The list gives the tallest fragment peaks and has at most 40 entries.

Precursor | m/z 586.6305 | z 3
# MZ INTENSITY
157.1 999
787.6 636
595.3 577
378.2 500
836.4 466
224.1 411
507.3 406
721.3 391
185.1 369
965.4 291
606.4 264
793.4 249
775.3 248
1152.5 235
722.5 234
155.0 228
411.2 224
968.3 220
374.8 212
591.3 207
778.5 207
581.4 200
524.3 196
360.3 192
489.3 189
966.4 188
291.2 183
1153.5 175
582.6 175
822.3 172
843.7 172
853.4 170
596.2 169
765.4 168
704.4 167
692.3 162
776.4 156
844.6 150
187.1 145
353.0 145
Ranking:
- ALER[Label:13C(6)15N(4)]DPTEDDVESK[Label:13C(6)15N(2)]K[Label:13C(6)15N(2)] (confidence 99%)
Modifications: a heavy SILAC label on R4, a heavy SILAC label on K14 and a heavy SILAC label on K15
Calculated mass: 1756.8689 Da
Mass error: +0.4 ppm
Matched intensity: 74%
Protein: Transcriptional repressor p66-alpha (GATAD2A, Q86YP4)
Neutral mass: 1756.870 Da
Explained peaks: y1 155.0, a2 157.1, b2 185.1, y2 291.2, y3-H2O 360.3, y3 378.2, y4-H2O 489.3, y4 507.3, b5 595.3, b5 13C 596.2, y5 606.4, b6 692.3, y6-NH3 704.4, y6 721.3, y6 13C 722.5, b7-H2O 775.3, b7-H2O 13C 776.4, y13-H2O^2 778.5, y13^2 787.6, b7 793.4, y7 836.4, y14^2 843.7, y8 965.4, y8 13C 966.4, b10 1152.5, b10 13C 1153.5

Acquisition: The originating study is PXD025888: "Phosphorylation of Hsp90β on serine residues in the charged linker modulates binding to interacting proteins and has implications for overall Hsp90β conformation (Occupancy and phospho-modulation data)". The specimen is from Homo sapiens. Instrument = Orbitrap Fusion. Expect fragment mass errors of up to 0.5 m/z.